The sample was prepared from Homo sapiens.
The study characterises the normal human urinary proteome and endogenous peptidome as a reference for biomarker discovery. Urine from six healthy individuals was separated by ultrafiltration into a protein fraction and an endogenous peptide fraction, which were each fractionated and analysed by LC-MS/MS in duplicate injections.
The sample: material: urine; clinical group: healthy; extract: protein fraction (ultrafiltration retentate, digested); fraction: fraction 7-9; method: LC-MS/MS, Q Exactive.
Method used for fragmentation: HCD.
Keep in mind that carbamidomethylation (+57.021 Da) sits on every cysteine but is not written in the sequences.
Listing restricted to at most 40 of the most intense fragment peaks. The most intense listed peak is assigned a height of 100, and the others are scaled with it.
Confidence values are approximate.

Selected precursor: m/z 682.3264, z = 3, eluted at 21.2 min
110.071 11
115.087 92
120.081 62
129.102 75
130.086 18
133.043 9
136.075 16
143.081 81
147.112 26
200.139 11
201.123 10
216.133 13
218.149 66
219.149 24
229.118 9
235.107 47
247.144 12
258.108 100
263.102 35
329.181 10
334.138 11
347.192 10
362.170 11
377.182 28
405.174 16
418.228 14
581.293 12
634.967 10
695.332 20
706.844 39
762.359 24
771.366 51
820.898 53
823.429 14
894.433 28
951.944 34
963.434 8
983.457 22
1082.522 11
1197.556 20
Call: AADFVESKDVCKNYAEAK
Estimated confidence: almost certain
PTMs: only the fixed ones; Theoretical neutral mass: 2043.9572 Da; Error: +0.1 ppm; Share of listed intensity explained: 99%; Backbone bonds with an ion: 15 of 17; From protein: Albumin (ALB, P02768); Residues: 330-347; Neutral mass: 2043.957 Da
Interpreted peaks:
258.108 → b3
115.087 → a2
143.081 → b2
129.102 → y1-H2O
218.149 → y2
120.081 → imm F
820.898 → y14^2+
771.366 → y13^2+
235.107 → int. YA
706.844 → y12^2+
263.102 → int. DF
951.944 → y16^2+
377.182 → a4
894.433 → y15^2+
147.112 → y1
762.359 → y13-H2O^2+
219.149 → int. FV-CO
983.457 → y8
695.332 → y6
1197.556 → y10
130.086 → y1-NH3
136.075 → imm Y
405.174 → b4
823.429 → y7
418.228 → y4
216.133 → int. SK
581.293 → y5
247.144 → int. FV
200.139 → y2-H2O
1082.522 → y9
334.138 → int. ADF
362.170 → int. DFV
329.181 → y3-H2O
634.967 → y16^3+
201.123 → y2-NH3
347.192 → y3
229.118 → int. VE
133.043 → imm C(cam)
963.434 → b9